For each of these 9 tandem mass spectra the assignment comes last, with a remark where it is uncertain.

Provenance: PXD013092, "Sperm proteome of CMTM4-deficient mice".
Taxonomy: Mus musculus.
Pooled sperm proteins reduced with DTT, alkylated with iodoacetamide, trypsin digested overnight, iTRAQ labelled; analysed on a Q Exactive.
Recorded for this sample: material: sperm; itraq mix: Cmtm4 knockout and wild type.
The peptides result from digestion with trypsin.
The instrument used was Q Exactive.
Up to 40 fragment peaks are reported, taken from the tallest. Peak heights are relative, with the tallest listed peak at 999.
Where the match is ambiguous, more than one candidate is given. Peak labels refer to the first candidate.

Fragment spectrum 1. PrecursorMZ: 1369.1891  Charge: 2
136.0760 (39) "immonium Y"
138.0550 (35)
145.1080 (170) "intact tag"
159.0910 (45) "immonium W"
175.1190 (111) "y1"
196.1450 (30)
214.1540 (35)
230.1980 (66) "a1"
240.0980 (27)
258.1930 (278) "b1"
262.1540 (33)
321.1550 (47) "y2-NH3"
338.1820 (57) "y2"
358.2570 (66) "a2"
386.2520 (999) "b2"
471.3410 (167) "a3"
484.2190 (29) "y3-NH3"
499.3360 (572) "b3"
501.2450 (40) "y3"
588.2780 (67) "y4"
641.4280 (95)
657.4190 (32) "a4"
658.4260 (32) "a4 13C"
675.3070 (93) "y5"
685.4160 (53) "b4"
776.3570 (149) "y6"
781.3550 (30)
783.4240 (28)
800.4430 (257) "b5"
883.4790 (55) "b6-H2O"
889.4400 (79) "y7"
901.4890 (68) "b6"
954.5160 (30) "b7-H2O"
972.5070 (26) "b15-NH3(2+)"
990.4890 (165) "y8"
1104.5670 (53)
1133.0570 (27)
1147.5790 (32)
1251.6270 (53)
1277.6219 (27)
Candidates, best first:
  [iTRAQ4plex]-LQIWDTAGEERFRTITSSYYR as its M+1 isotope [90%]
Mods: an iTRAQ 4-plex tag on the N-terminus
Protein: small monomeric GTPase (Rab1a, Q3UB66)
Protein positions: 62-82
Protein's organism: Mus musculus
Order not shown by the fragments: A7-R13

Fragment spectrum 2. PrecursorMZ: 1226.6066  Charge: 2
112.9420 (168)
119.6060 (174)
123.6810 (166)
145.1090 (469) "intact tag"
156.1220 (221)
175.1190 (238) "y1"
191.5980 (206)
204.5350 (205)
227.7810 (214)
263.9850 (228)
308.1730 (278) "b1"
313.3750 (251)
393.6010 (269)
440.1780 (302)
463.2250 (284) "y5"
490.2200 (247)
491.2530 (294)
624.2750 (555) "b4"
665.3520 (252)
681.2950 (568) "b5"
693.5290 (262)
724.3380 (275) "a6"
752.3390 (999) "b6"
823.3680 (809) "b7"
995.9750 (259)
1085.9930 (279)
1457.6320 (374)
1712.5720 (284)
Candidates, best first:
  [iTRAQ4plex]-YSNN[Deamidated]GAALAELEEQAALVGSGSR [85%]
  none of these [15%]
Mods: an iTRAQ 4-plex tag on the N-terminus and deamidation on N4
Protein: A-kinase anchor protein 4 (Akap4, Q60662)
Protein positions: 713-735
Protein's organism: Mus musculus
Order not shown by the fragments: S2-N4, L8-V18, G19-S22

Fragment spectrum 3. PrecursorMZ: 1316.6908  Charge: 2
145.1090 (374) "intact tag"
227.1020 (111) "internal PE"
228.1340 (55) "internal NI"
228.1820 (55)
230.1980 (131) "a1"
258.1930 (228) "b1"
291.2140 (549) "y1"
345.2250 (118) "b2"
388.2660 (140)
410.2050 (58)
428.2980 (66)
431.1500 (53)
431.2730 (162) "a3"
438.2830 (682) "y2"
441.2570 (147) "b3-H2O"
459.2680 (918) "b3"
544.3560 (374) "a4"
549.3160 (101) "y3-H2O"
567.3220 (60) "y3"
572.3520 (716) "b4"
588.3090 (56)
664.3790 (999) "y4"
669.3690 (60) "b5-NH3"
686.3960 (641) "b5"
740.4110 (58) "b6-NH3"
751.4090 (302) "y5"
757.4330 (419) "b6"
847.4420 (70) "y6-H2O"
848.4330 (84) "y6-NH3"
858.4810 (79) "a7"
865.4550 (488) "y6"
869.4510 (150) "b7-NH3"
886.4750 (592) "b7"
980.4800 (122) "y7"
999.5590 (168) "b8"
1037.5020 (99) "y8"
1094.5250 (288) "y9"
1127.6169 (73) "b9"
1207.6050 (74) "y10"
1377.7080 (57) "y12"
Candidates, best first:
  [iTRAQ4plex]-ISNINAEIQQGLLGGN[Deamidated]NSPEFK[iTRAQ4plex] [98%]
Mods: an iTRAQ 4-plex tag on the N-terminus, deamidation on N16 and an iTRAQ 4-plex tag on K22
Protein: Sperm equatorial segment protein 1 (Spesp1, Q9D5A0)
Protein positions: 263-284
Protein's organism: Mus musculus
Order not shown by the fragments: G11-L12

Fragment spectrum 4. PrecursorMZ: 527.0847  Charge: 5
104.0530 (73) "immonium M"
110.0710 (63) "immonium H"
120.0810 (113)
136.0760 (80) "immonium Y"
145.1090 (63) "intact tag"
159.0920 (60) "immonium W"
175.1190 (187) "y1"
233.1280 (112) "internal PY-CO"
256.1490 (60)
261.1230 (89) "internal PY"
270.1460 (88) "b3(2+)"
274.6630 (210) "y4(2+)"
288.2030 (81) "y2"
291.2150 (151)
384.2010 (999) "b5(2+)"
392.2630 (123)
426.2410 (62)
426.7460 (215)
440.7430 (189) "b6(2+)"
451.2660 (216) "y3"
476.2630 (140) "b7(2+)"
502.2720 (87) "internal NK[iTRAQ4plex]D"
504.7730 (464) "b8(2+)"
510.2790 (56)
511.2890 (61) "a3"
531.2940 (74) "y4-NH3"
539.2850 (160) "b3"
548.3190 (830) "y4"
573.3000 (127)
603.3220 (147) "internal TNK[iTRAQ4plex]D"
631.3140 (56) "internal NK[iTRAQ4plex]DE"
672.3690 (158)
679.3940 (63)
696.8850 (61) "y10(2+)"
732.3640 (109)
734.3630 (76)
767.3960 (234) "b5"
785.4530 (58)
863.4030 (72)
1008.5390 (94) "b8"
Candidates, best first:
  [iTRAQ4plex]-WAHLDIAGVMTNK[iTRAQ4plex]DEIPYLR as its M+1 isotope [98%]
Mods: an iTRAQ 4-plex tag on the N-terminus and an iTRAQ 4-plex tag on K13
Protein: Cytosol aminopeptidase (Lap3, Q9CPY7)
Protein positions: 477-496
Protein's organism: Mus musculus
Order not shown by the fragments: W1-H3, L4-D5, V9-M10, T11-I16

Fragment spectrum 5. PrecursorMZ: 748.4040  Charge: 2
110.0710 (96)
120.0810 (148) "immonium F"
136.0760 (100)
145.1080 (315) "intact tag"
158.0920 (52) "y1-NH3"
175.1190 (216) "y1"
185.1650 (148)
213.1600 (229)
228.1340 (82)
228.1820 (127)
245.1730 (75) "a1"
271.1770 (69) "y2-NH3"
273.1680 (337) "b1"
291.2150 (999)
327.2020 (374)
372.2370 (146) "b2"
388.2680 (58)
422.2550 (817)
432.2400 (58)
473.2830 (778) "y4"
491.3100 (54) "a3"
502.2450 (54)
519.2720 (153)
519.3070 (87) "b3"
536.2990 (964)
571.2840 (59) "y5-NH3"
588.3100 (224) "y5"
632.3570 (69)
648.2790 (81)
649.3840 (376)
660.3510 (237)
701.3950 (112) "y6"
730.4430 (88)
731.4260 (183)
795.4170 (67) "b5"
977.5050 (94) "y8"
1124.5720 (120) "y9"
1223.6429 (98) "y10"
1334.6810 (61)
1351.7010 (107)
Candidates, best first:
  [iTRAQ4plex]-QVFFELN[Deamidated]GQLR [99%]
Mods: an iTRAQ 4-plex tag on the N-terminus and deamidation on N7
Order not shown by the fragments: F4-E5, G8-L10

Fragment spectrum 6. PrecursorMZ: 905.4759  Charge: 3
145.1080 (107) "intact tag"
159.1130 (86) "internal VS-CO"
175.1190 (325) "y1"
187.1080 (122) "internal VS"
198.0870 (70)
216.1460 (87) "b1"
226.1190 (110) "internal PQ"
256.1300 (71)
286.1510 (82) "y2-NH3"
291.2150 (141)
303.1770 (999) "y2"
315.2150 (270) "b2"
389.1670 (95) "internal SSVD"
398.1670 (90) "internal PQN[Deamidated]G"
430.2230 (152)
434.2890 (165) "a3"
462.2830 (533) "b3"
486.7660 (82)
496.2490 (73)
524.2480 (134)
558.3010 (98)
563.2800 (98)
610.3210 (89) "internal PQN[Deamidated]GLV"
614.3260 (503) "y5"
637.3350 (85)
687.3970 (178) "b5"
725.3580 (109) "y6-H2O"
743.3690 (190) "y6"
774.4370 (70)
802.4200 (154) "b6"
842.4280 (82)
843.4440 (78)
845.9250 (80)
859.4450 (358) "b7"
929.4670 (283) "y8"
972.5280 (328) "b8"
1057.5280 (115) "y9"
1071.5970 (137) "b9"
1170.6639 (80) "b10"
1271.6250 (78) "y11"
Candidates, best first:
  [iTRAQ4plex]-AVFPQN[Deamidated]GLVVSSVDVQSVEPVDQR [99%]
Mods: an iTRAQ 4-plex tag on the N-terminus and deamidation on N6
Protein: Major vault protein (Mvp, Q9EQK5)
Protein positions: 626-649
Protein's organism: Mus musculus
Order not shown by the fragments: P4-Q5, S11-V13, D14-V15, S17-V18, P20-D22

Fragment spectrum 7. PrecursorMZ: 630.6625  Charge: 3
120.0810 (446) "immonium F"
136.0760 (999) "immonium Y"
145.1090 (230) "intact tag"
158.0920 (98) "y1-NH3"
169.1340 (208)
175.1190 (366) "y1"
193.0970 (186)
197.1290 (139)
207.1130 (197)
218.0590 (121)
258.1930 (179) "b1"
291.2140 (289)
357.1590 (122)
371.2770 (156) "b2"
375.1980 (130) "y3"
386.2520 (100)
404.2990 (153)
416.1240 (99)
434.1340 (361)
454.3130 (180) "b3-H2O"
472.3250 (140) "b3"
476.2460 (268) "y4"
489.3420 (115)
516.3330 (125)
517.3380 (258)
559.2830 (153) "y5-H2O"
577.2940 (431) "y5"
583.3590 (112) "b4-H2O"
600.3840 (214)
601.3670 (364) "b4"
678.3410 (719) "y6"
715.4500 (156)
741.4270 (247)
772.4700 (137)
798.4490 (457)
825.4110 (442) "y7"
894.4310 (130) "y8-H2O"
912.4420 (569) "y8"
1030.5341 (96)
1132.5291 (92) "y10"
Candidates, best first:
  [iTRAQ4plex]-ILTERGYSFTTTAER as its M+1 isotope [90%]
Mods: an iTRAQ 4-plex tag on the N-terminus
Order not shown by the fragments: G6-Y7, A13-E14

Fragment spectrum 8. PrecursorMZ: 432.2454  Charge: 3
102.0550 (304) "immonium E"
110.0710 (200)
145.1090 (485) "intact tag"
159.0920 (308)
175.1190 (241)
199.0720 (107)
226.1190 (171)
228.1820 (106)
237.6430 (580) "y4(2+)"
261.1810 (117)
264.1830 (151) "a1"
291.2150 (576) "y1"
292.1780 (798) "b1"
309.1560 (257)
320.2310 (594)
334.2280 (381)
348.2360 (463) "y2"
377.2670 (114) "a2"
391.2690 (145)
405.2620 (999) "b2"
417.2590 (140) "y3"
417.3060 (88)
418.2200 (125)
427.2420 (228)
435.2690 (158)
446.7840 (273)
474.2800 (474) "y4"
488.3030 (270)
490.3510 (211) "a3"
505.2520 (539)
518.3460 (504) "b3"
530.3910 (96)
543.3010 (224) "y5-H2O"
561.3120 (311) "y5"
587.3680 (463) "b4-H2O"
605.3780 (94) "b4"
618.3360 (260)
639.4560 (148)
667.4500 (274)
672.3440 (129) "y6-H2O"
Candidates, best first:
  [iTRAQ4plex]-FLLSESGS[Dehydrated]GK[iTRAQ4plex] [80%]
  none of these [20%]

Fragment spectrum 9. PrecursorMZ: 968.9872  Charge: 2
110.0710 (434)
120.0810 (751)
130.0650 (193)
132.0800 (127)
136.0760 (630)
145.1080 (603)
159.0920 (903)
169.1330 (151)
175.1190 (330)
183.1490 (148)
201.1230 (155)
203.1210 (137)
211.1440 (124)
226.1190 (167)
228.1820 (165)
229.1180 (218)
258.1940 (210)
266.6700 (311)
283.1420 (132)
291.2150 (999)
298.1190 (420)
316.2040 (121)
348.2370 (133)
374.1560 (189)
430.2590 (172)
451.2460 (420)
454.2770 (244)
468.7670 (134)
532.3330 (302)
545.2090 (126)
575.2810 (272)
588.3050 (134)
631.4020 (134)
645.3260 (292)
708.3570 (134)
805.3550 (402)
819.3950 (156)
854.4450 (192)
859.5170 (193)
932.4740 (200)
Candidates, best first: no peptide assigned